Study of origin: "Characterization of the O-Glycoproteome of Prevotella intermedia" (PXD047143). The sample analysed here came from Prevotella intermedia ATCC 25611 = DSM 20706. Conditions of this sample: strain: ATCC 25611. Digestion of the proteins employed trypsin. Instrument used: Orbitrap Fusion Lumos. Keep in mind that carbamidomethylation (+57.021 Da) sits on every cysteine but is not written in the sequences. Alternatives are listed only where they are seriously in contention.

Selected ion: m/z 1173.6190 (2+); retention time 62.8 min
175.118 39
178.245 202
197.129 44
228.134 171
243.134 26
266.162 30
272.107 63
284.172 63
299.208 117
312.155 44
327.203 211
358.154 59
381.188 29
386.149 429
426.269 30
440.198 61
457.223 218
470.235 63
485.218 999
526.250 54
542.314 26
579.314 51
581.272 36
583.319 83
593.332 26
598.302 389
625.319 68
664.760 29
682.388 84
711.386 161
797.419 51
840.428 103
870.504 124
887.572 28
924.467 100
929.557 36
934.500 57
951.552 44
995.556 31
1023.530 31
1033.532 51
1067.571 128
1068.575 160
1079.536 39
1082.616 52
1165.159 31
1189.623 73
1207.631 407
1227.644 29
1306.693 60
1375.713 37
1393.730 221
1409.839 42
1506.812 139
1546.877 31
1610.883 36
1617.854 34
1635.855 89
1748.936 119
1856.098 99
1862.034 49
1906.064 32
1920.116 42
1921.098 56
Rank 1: [Delta:H(2)C(2)]-GGMNVILEISVPDVVDVLADHK
Posterior probability: 90%
Alternative assignments: none
Calculated mass: 2345.2301 Da; Matched intensity: 70%; Cleavages seen: 15 of 21; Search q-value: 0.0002; Measured neutral mass: 2345.223 Da
Fragment assignments:
175.118 39 ?
178.245 202 ?
197.129 44 int(VP)
228.134 171 ?
243.134 26 int(LE)
266.162 30 y2-18
272.107 63 b3
284.172 63 y2
299.208 117 ?
312.155 44 int(VPD)
327.203 211 int(NVI)
358.154 59 a4
381.188 29 y3-18
386.149 429 b4
426.269 30 ?
440.198 61 ?
457.223 218 a5
470.235 63 y4
485.218 999 b5
526.250 54 int(PDVVD)
542.314 26 ?
579.314 51 ?
581.272 36 b6-17
583.319 83 y5
593.332 26 ?
598.302 389 b6
625.319 68 int(PDVVDV)
664.760 29 ?
682.388 84 y6
711.386 161 b7
797.419 51 y7
840.428 103 b8
870.504 124 ?
887.572 28 ?
924.467 100 ?
929.557 36 ?
934.500 57 ?
951.552 44 ?
995.556 31 y9
1023.530 31 ?
1033.532 51 ?
1067.571 128 ?
1068.575 160 ?
1079.536 39 ?
1082.616 52 ?
1165.159 31 ?
1189.623 73 y11-18
1207.631 407 y11
1227.644 29 ?
1306.693 60 y12
1375.713 37 y13-18
1393.730 221 y13
1409.839 42 ?
1506.812 139 y14
1546.877 31 ?
1610.883 36 ?
1617.854 34 y15-18
1635.855 89 y15
1748.936 119 y16
1856.098 99 ?
1862.034 49 y17
1906.064 32 ?
1920.116 42 ?
1921.098 56 ?